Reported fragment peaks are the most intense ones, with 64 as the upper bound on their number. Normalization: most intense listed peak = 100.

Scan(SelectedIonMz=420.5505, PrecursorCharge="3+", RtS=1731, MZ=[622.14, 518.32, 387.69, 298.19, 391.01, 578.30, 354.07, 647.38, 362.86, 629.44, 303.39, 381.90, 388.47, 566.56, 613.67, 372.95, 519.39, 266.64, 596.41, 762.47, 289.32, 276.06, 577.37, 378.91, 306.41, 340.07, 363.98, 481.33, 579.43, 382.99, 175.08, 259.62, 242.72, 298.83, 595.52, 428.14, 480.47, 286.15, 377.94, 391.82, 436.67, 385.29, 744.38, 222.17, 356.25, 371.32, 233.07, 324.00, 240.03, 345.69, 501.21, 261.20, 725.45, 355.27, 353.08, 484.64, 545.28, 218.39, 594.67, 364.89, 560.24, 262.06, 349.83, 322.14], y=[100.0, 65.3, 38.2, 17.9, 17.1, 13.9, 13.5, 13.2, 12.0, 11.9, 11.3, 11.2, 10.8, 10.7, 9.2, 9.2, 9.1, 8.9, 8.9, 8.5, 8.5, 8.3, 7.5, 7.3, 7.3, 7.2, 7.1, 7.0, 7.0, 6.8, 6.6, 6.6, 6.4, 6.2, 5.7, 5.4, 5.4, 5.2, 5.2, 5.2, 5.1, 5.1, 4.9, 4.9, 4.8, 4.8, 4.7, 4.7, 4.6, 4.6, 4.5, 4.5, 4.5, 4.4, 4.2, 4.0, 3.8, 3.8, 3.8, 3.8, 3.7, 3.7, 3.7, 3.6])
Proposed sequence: QKLQDETNQR [0.99]
Formula: C50H86N18O20
Precursor mass error: +2.5 ppm
From protein: Glial fibrillary acidic protein (GFAP, Q28115)
Position in protein: 149-158
Species: Bos taurus
Fragment matches:
518.32 y4
647.38 y5
362.86 b6-H2O^2
629.44 y5-H2O
303.39 y2
381.90 y6^2
566.56 y9^2
372.95 y6-H2O^2
519.39 y4 isotope
762.47 y6
175.08 y1

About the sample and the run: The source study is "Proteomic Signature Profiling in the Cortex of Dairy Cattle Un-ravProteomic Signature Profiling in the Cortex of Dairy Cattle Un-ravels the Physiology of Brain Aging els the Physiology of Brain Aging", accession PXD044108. organism=Bos taurus. Experimental condition: material: brain cortex; health: healthy; treatment: adult (7-12 years). Peptides were generated by digestion with trypsin. Instrument and fragmentation method: LTQ Orbitrap, CID. Fragment tolerance: 0.5 m/z.